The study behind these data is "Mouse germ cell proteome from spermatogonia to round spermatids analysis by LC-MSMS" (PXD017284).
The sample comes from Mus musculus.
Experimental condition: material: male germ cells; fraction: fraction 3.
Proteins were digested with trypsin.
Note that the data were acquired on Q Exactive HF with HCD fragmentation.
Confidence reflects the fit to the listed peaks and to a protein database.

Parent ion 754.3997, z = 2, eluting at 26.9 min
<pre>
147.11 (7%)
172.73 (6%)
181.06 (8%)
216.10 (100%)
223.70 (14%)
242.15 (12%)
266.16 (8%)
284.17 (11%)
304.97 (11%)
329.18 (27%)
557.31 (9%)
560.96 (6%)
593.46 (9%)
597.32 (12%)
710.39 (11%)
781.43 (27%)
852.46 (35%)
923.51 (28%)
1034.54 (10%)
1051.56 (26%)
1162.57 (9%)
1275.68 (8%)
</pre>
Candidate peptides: {"SQLQQAAALNAQHK": 0.99}
PTMs: none
Formula: C63H106N22O21
Calculated monoisotopic mass: 1506.7903 Da
Intensity explained: 84%
Backbone bonds with an ion: 10 of 13
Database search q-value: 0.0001
From protein: Splicing factor ESS-2 homolog (Ess2, O70279)
Location: 266-279
Observed mass: 1506.785 Da
Fragment matches: 216.10: b2 | 852.46: y8 | 923.51: y9 | 781.43: y7 | 329.18: b3 | 1051.56: y10 | 242.15: int(QL) | 597.32: y5 | 284.17: y2 | 710.39: y6 | 1034.54: y10-NH3 | 1162.57: y11-NH3 | 266.16: y2-H2O | 1275.68: y12-NH3 | 147.11: y1